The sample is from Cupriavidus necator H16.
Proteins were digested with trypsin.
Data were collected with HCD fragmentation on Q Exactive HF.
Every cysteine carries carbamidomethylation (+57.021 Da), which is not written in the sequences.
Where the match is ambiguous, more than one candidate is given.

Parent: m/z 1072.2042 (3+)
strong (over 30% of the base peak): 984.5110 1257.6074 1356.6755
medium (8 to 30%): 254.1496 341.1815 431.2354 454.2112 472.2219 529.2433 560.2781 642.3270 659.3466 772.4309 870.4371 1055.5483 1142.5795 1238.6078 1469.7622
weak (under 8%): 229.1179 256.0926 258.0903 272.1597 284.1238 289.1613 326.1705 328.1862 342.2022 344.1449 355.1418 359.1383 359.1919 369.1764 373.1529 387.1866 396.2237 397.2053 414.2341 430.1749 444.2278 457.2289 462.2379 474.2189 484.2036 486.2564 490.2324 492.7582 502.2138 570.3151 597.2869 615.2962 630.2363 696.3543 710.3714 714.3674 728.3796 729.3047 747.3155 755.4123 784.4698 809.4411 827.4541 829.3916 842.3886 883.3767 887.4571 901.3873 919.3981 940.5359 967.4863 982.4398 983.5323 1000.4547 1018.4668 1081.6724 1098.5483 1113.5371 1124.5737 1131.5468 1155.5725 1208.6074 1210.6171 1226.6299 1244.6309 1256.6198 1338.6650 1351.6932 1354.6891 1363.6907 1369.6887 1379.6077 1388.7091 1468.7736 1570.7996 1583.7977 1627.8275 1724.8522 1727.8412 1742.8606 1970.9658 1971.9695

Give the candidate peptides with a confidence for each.
- ATVSMPCTAVLIDLDGTLVDSAPDIVEAANR, 99%

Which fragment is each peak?
int(ID) 229.12
b3-18 254.15
int(PC) 258.09
b3 272.16
int(APD) 284.12
y2 289.16
int(PDI) 326.17
int(LVD) 328.19
b4-18 341.18
int(LID) 342.20
int(DLD) 344.14
int(PCT) 359.14
b4 359.19
int(LDGT) 387.19
int(APDI) 397.21
int(PCTA) 430.17
y4 431.24
y8(2+) 444.23
int(IDLD) 457.23
a5 462.24
b5-18 472.22
b5 490.23
y9(2+) 492.76
int(PCTAV) 529.24
y5 560.28
int(PCTAVL) 642.33
y6 659.35
b7-18 729.30
b7 747.32
y7 772.43
y8-17 870.44
y8 887.46
b9-18 901.39
b9 919.40
y9-17 967.49
y9 984.51
b10-18 1000.45
b10 1018.47
y10 1055.55
b11-18 1113.54
y11-18 1124.57
b11 1131.55
y11 1142.58
b12-18 1226.63
b12 1244.63
y12 1257.61
y13-18 1338.67
y13 1356.68
y14 1469.76
y15 1570.80
y16 1627.83
y17-18 1724.85
b17-18 1727.84
y17 1742.86
y19 1970.97
y19 M+1 1971.97